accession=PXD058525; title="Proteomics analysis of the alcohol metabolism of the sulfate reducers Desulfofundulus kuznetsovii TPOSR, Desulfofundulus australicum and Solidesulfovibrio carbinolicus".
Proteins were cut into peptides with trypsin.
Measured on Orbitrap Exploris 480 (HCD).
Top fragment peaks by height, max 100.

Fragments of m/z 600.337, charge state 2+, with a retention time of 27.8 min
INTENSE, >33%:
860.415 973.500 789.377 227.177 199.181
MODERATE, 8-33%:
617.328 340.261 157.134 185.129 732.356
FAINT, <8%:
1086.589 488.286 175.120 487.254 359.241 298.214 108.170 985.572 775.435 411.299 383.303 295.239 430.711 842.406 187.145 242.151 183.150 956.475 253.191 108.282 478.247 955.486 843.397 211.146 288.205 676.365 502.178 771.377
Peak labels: 157.13 is LA-CO internal | 175.12 is y1+ | 185.13 is LA internal | 199.18 is a2+ | 227.18 is b2+ | 242.15 is LAG internal | 288.21 is y2+ | 298.21 is LLA internal | 340.26 is b3+ | 359.24 is y3+ | 383.30 is a4+ | 411.30 is b4+ | 430.71 is y8++ | 478.25 is y9-H2O++ | 487.25 is y9++ | 488.29 is y4+ | 617.33 is y5+ | 732.36 is y6+ | 789.38 is y7+ | 842.41 is y8-H2O+ | 860.42 is y8+ | 955.49 is y9-H2O+ | 956.48 is y9-NH3+ | 973.50 is y9+ | 1086.59 is y10+
Peptide matches:
#1 LLLAGDEEALR 0.99
Chemical formula: C52H90N14O18
Calculated monoisotopic mass: 1198.6558 Da
Matched intensity: 96%
Source protein: Uncharacterized protein (C3Y92_01315, A0A4P6HLI5)
Neutral mass: 1198.659 Da
Order taken from the database: none